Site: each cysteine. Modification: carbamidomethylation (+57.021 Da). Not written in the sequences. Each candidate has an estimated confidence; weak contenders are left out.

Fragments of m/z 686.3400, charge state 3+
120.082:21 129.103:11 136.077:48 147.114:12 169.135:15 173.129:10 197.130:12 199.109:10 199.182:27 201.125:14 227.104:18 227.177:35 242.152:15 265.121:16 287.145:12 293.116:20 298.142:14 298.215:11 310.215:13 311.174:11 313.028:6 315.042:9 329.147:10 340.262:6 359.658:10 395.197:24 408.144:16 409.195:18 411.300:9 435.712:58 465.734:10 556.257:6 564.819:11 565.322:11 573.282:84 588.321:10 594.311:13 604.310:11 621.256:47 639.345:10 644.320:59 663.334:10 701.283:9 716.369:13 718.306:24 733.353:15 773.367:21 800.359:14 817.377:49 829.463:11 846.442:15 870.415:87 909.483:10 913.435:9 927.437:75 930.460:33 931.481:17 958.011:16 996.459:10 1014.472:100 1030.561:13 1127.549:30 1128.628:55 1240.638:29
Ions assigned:
- y4, 573.282
- y4++, 287.145
- y5, 644.320
- y6, 773.367
- y7, 870.415
- y7++, 435.712
- y8, 927.437
- y9, 1014.472
- y10, 1127.549
- y11, 1240.638
- b2, 293.116
- b3, 408.144
- b5, 621.256
- b6, 718.306
- b7, 817.377
- b8, 930.460
- y4-NH3, 556.257
- y9-H2O, 996.459
- b6-NH3, 701.283
- b7-NH3, 800.359
- b8-NH3, 913.435
- a2, 265.121
- internal PV-CO, 169.135
- internal LS-CO, 173.129
- internal PV, 197.130
- internal PE-CO, 199.109
- internal LL-CO, 199.182
- internal LS, 201.125
- internal PE, 227.104
- internal LL, 227.177
- internal PEA, 298.142
- internal PVL, 310.215
- internal VNP, 311.174
- internal DVN, 329.147
- internal PEAP, 395.197
- imm. Y, 136.077
Likeliest peptide: YEDVNPVLLSGPEAPWRD
Match confidence: almost certain, 99%
Modified residues: none | Molecular formula: C93H137N23O30 | Mass error: +3.9 ppm | Matched intensity: 74% | Protein: Multiple inositol polyphosphate phosphatase 1 (MINPP1, Q9UNW1) | Location: 53-70 | Species: Homo sapiens | Measured neutral mass: 2055.998 Da

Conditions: Sample source (organism): Homo sapiens. The fragmentation method was HCD.